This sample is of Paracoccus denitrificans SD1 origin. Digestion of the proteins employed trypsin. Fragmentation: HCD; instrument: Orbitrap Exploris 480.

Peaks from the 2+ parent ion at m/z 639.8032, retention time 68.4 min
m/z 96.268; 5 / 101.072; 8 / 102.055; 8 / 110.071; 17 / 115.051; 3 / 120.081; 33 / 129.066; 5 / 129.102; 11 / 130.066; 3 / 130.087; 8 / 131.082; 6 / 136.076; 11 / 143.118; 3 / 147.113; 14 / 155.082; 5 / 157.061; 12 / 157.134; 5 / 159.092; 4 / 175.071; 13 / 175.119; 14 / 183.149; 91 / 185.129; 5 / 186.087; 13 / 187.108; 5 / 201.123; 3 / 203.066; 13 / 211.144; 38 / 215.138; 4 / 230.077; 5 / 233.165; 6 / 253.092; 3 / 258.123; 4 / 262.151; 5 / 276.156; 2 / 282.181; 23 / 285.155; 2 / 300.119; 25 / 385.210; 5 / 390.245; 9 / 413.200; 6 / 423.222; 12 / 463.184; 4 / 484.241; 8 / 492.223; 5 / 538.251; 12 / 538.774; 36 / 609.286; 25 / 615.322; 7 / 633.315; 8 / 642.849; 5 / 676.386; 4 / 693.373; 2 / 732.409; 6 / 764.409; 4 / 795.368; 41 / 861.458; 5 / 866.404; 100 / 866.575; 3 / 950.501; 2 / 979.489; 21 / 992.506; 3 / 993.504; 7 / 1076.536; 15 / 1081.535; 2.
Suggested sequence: SDPIAWADFEK
Est. probability: 99%
Theoretical neutral mass: 1277.5928 Da
Precursor error: -0.8 ppm
Explained intensity: 74%
Bond coverage: 9 of 10
Neutral mass: 1277.592 Da
Residues the ladder does not order: S1-D2
Identified fragments: 147.11: y1 +K, 276.16: y2 +E, 423.22: y3 +F, 538.25: y4 +D, 609.29: y5 +A, 795.37: y6 +W, 866.40: y7 +A, 979.49: y8 +I, 1076.54: y9 +P, 538.77: y9++, 203.07: b2 +SD, 300.12: b3 +P, 413.20: b4 +I, 484.24: b5 +A, 129.10: y1-H2O, 130.09: y1-NH3, 175.07: a2, 385.21: a4, 157.13: internal IA-CO, 183.15: internal PI-CO, 185.13: internal IA, 211.14: internal PI, 258.12: internal AW, 282.18: internal PIA, 463.18: internal ADFE, 102.06: immonium E, 120.08: immonium F, 159.09: immonium W